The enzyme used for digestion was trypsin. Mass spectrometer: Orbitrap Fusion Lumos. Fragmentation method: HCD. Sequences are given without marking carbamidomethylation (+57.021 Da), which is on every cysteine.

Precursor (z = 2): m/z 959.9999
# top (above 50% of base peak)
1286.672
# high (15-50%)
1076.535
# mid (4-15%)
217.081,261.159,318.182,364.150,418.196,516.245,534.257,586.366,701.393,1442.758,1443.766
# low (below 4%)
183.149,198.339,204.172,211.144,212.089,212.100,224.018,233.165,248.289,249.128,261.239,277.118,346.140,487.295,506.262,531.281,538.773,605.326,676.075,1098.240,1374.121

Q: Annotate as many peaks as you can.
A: 487.295 y4, 586.366 y5 +V, 701.393 y6 +D, 1076.535 y9 +PYD, 538.773 y9^2+, 1286.672 y11 +PL, 1442.758 y13 +GV, 217.081 b2 +SE, 364.150 b3 +F, 534.257 b5 +LG, 346.140 b3-18, 516.245 b5-18, 506.262 a5, 183.149 internal PL-28, 211.144 internal PL, 233.165 internal FL-28, 261.159 internal FL, 277.118 internal EF, 318.182 internal FLG, 1443.766 y13 13C

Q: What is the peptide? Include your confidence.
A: SEFLGVPLPYDDVAQLR
ID confidence: 0.99

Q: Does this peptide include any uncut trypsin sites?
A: None.

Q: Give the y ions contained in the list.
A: y4, y5, y6, y9, y11 and y13.

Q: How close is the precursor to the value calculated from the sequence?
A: The mass error is +0.8 ppm, as the calculated m/z is 959.9991.

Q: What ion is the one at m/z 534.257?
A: The ion at m/z 534.257 is b5, corresponding to the first 5 residues (SEFLG), charge 1+.